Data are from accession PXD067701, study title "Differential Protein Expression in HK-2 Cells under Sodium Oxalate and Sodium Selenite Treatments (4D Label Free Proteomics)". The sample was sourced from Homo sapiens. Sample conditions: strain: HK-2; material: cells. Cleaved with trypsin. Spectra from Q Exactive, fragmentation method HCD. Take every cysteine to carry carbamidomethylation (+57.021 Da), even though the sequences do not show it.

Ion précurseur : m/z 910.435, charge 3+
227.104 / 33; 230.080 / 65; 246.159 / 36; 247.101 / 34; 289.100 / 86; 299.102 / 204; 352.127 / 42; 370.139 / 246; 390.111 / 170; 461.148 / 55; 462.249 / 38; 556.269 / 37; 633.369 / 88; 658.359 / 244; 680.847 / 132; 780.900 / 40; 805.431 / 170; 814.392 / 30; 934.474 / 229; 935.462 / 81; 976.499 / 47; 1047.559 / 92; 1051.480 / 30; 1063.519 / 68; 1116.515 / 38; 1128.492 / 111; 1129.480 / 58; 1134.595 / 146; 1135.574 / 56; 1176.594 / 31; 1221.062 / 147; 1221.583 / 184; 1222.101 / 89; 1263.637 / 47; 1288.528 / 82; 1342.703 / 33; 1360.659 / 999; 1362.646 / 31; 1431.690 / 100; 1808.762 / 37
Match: CQPIEFDATGNRDYAKDDPLEFK
Chance of being right: 60%
Neutral mass: 2728.283 Da
What each peak is:
633.369 y5+
1051.480 y18++
1221.062 y21++ +PIE
814.392 y21+++
289.100 b2+ +CQ